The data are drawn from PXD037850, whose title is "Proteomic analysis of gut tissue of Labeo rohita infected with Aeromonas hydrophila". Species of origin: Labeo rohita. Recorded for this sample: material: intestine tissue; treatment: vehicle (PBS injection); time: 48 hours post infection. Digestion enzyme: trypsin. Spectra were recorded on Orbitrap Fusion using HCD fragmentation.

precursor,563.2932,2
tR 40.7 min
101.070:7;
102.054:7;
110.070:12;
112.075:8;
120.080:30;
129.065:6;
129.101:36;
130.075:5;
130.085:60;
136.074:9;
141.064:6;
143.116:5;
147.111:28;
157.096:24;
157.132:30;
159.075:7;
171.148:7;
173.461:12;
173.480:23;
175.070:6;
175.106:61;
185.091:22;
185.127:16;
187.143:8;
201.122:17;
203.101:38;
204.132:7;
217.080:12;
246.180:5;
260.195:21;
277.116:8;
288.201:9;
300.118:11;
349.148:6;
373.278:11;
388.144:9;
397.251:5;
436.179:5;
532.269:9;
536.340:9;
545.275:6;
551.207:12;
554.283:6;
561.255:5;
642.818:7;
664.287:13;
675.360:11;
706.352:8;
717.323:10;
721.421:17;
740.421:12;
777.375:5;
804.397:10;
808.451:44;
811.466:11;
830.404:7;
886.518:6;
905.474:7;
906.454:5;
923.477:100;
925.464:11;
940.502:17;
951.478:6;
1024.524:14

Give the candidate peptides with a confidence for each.
* TTDSGLYQLK [99%]

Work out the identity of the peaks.
| m/z | ion |
|---|---|
| 101.07 | imm Q |
| 129.10 | y1-H2O |
| 130.09 | y1-NH3 |
| 136.07 | imm Y |
| 147.11 | y1 |
| 175.11 | a2 |
| 185.09 | b2-H2O |
| 203.10 | b2 |
| 217.08 | TD internal |
| 260.20 | y2 |
| 300.12 | b3-H2O |
| 554.28 | parent-H2O 2+ |
| 721.42 | y6 |
| 808.45 | y7 |
| 905.47 | y8-H2O |
| 906.45 | y8-NH3 |
| 923.48 | y8 |
| 1024.52 | y9 |
Looks chimeric with: ALEATIEHIK, charge 2, m/z 562.82; its peaks: b2 185.13, y3 397.25, y6 740.42, y7 811.47, y8 940.50